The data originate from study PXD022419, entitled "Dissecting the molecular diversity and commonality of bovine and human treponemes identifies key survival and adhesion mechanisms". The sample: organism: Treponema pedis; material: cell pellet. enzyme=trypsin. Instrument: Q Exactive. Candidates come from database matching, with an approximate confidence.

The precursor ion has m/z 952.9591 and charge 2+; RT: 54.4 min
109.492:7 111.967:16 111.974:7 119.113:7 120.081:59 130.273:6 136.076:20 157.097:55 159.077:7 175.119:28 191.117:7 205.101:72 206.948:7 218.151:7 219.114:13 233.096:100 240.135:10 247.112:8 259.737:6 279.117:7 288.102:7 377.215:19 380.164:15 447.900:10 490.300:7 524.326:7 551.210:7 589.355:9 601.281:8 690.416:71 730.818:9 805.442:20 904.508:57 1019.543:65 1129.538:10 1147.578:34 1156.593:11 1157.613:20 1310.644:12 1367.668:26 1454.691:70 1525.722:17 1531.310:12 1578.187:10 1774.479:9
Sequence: TMFASGYQDVDTVITTR
Conf.: high, 99%
Modifications: none
Molecular formula: C82H129N21O29S
Calculated monoisotopic mass: 1903.8986 Da
Precursor error: +2.7 ppm
Source protein: Hydrogenase, Fe-only (TPE_0919, S5ZTE2)
Protein positions: 370-386
Measured neutral mass: 1903.904 Da
Stretches of unproven order: T1-M2
Peak annotations: 120.081 = immonium F, 136.076 = immonium Y, 159.077 = int. AS, 175.119 = y1, 191.117 = int. FA-28, 205.101 = a2, 219.114 = int. FA, 233.096 = b2, 279.117 = int. MF, 377.215 = y3, 380.164 = b3, 490.300 = y4, 589.355 = y5, 690.416 = y6, 805.442 = y7, 904.508 = y8, 1019.543 = y9, 1147.578 = y10, 1310.644 = y11, 1367.668 = y12, 1454.691 = y13, 1525.722 = y14